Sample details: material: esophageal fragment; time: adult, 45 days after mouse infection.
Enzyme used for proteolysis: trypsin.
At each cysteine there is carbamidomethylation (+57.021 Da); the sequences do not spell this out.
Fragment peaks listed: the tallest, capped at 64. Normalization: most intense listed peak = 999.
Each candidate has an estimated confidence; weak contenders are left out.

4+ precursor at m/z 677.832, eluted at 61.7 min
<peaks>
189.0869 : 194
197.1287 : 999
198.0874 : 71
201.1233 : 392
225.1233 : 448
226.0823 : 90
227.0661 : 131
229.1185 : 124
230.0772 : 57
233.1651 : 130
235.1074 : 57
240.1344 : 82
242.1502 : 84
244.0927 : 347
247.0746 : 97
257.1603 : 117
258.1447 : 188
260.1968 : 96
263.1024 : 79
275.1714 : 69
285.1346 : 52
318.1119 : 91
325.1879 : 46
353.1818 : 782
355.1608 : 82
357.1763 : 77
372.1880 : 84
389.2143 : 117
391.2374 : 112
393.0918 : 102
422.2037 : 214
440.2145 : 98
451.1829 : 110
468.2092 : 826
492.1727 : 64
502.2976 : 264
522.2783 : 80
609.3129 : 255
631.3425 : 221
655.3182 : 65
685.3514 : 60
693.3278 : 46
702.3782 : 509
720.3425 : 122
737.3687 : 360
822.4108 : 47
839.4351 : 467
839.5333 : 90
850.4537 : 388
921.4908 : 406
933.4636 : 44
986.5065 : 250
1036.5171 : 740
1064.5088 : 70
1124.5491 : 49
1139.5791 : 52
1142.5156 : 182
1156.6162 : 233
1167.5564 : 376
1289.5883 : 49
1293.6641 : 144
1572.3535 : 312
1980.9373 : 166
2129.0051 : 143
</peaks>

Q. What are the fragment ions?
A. a2+ (197.13); internal DL-CO (201.12); b2+ (225.12); internal DL (229.12); internal DN (230.08); internal FD-CO (235.11); internal LQ (242.15); internal QD (244.09); y2-H2O+ (257.16); y2-NH3+ (258.14); internal FD (263.10); y2+ (275.17); internal FH (285.13); a3+ (325.19); b3+ (353.18); internal LQD (357.18); y3-NH3+ (372.19); y3+ (389.21); a4+ (440.21); b4-NH3+ (451.18); b4+ (468.21); internal FDND (492.17); y4+ (502.30); y5+ (631.34); y6-NH3+ (685.35); b18+++ (693.33); y6+ (702.38); y7-NH3+ (822.41); y7+ (839.44); y16++ (933.46); y8+ (986.51); y18++ (1064.51); y10-NH3+ (1139.58); y10+ (1156.62); y11+ (1293.66); y17+ (1980.94)

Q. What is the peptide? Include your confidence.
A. [Gln->pyro-Glu]-QLQDLFDNDKNTHGLFHAELNQK
Confidence: near certain

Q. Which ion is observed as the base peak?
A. The peak at m/z 197.1287 is a2+: the first 2 residues (QL), charge 1+, minus CO.